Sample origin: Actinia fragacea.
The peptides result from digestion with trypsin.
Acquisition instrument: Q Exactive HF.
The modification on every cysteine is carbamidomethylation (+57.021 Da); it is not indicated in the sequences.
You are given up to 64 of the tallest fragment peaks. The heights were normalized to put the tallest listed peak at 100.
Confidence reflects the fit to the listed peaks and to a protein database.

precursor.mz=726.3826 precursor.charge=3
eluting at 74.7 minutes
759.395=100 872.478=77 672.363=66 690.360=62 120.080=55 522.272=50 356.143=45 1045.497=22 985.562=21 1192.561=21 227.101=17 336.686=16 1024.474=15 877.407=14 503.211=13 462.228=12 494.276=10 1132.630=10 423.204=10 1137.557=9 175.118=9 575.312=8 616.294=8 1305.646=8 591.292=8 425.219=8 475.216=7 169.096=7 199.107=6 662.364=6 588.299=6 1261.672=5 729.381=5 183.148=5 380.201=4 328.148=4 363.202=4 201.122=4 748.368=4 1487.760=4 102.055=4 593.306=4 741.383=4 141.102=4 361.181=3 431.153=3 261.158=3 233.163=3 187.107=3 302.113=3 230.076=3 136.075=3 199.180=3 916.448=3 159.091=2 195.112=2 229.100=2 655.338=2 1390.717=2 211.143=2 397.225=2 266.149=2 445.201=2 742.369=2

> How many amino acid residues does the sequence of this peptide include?
A total of 20 residues.

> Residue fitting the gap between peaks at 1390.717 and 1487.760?
Measured gap 97.043 versus residue mass 97.053: a match to proline (P).

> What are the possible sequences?
#1 PAPPPMVPEEFLISPITGER [99%]

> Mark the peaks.
imm E (102.06), imm F (120.08), a2 (141.10), b2 (169.10), y1 (175.12), PI-CO internal (183.15), PP internal (195.11), PE-CO internal (199.11), IS internal (201.12), PI internal (211.14), PE internal (227.10), PM internal (229.10), FL-CO internal (233.16), FL internal (261.16), b3 (266.15), y6^2+ (336.69), PEE internal (356.14), y3 (361.18), b4 (363.20), y7^2+ (380.20), PPPM internal (423.20), PPMV internal (425.22), y4-NH3 (445.20), y4 (462.23), PEEF internal (503.21), PPPMV internal (522.27), y5 (575.31), b6 (591.29), PEEFL internal (616.29), y6-NH3 (655.34), a7 (662.36), y6 (672.36), b7 (690.36), PEEFLI internal (729.38), y7-H2O (741.38), y7-NH3 (742.37), y7 (759.40), y8 (872.48), b9 (916.45), y9 (985.56), b10 (1045.50), y10 (1132.63), b11 (1192.56), y11 (1261.67), b12 (1305.65), y12 (1390.72), y13 (1487.76)